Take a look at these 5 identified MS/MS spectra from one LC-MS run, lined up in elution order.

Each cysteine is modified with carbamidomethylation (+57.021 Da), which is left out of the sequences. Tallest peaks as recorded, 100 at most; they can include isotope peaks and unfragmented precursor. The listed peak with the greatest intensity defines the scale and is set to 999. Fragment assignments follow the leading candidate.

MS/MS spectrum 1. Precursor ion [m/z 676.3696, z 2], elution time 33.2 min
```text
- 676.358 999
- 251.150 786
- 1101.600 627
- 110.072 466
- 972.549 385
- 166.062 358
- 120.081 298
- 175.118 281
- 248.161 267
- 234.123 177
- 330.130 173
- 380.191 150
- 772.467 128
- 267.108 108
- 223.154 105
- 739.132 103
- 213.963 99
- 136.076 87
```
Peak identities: 175.118 [y1], 772.467 [y8], 972.549 [y10], 1101.600 [y11], 251.150 [b2], 380.191 [b3], 223.154 [a2], 267.108 [internal HE], 330.130 [internal EEA], 110.072 [imm(H)]
Sequence: LHEEAALALGATR
Certainty: high
Close rivals: none
Calculated mass: 1350.7256 Da
Precursor mass error: -0.7 ppm

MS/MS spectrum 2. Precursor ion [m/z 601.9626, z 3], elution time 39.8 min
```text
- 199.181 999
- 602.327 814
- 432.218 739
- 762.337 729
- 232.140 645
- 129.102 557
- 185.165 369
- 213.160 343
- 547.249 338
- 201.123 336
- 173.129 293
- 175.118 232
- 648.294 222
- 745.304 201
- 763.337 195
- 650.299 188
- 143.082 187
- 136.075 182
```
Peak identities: 175.118 [y1], 232.140 [y2], 432.218 [y4], 547.249 [y5], 648.294 [y6], 762.337 [y7], 745.304 [y7-NH3], 199.181 [a2], 173.129 [internal TV-CO], 201.123 [internal TV], 763.337 [y7 isotope]
Sequence: ILDGSTVEVQNTDAEGR
Certainty: high
Close rivals: none
Calculated mass: 1802.8646 Da
Precursor mass error: +0.7 ppm

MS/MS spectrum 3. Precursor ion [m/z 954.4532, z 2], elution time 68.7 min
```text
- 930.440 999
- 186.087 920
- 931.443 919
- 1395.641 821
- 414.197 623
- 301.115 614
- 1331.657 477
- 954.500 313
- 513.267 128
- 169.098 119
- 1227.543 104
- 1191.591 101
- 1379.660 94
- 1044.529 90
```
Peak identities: 1227.543 [y11], 1395.641 [y13], 186.087 [b2], 301.115 [b3], 414.197 [b4], 513.267 [b5], 169.098 [internal PA]
Sequence: NADLVPAPATSFDDM[Oxidation]ISK
Certainty: high
Close rivals: none
Calculated mass: 1906.8982 Da
Precursor mass error: -3.4 ppm

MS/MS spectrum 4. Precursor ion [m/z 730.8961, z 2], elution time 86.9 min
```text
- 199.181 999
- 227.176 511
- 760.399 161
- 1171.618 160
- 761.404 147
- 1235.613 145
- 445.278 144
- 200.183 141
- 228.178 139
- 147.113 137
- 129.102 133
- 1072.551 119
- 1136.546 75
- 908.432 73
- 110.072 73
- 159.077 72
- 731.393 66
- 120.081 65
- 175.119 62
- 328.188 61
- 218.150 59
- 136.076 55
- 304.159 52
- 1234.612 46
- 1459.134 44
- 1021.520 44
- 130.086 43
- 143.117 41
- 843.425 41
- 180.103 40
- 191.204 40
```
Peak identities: 147.113 [y1], 218.150 [y2], 445.278 [y5], 760.399 [y7], 1234.612 [y11], 227.176 [b2], 129.102 [y1-H2O], 130.086 [y1-NH3], 199.181 [a2], 328.188 [internal IVD], 200.183 [a2 isotope], 228.178 [b2 isotope], 761.404 [y7 isotope]
Sequence: LIVDLM[Oxidation]WEGGIAK
Certainty: high
Close rivals: none
Calculated mass: 1459.7745 Da
Precursor mass error: +2.2 ppm

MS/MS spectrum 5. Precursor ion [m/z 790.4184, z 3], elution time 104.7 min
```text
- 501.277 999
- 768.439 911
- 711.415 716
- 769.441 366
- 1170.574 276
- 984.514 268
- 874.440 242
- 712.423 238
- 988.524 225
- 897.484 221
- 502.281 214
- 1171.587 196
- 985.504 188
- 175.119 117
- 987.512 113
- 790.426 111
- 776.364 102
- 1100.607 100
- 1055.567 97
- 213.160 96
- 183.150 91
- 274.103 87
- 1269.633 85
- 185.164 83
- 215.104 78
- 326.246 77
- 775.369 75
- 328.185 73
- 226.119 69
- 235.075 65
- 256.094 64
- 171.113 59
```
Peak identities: 175.119 [y1], 501.277 [y4], 711.415 [y6], 768.439 [y7], 897.484 [y8], 984.514 [y9], 1055.567 [y10], 1170.574 [y11], 1269.633 [y12], 171.113 [b2], 775.369 [b8], 874.440 [b9], 987.512 [b10], 1100.607 [b11], 185.164 [internal VL-CO], 213.160 [internal VL], 215.104 [internal VD], 226.119 [internal PQ], 235.075 [internal SM[Oxidation]], 256.094 [internal DAS-H2O], 274.103 [internal DAS], 326.246 [internal VLL], 328.185 [internal LVD], 502.281 [y4 isotope], 712.423 [y6 isotope], 769.441 [y7 isotope], 1171.587 [y11 isotope]
Sequence: GLSM[Oxidation]VDGVVLLVDASEGPLPQTR
Certainty: very high
Close rivals: none
Calculated mass: 2368.2308 Da
Precursor mass error: +1.1 ppm

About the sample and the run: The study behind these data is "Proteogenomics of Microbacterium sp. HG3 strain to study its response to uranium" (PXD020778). Taxonomy: Microbacterium sp. Conditions of this sample: strain: HG3. Protein digestion was performed with trypsin. Which instrument? Q Exactive HF.